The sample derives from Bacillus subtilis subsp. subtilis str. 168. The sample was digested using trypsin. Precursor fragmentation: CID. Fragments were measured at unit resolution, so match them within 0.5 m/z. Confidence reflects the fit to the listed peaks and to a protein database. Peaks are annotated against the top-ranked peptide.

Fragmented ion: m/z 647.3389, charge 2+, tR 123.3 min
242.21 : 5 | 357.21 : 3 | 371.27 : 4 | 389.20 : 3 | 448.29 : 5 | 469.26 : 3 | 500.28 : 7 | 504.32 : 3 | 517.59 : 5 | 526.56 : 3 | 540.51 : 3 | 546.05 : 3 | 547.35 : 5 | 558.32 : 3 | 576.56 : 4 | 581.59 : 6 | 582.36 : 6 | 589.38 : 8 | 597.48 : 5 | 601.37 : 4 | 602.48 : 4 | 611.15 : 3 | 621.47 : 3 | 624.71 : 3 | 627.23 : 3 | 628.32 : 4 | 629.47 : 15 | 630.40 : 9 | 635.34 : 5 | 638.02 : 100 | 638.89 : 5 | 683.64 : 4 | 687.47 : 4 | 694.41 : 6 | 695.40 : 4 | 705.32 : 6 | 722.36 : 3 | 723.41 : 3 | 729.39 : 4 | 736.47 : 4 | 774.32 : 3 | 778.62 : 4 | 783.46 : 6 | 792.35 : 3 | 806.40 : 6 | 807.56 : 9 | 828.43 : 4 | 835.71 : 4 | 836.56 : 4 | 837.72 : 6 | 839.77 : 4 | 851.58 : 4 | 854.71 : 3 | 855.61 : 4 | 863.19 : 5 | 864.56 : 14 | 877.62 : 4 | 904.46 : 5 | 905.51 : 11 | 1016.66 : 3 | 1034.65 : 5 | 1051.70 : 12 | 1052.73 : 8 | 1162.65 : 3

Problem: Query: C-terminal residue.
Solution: Leucine or isoleucine [L/I].

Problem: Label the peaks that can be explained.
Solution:
y3 +EQL: 389.20
y5 +SL: 589.38
y6 +F: 736.47
b4: 357.21
b6 +SN: 558.32
b7 +F: 705.32
b8 +S: 792.35
b9 +L: 905.51
b10 +E: 1034.65
b11 +Q: 1162.65
y2-H2O: 242.21
y3-H2O: 371.27
b7-H2O: 687.47
b8-H2O: 774.32
b10-H2O: 1016.66
p-H2O^2: 638.02

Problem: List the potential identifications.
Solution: SIGVSNFSLEQL - 99%

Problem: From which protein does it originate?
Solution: Aldo-keto reductase IolS (iolS, P46336), residues 151 to 162.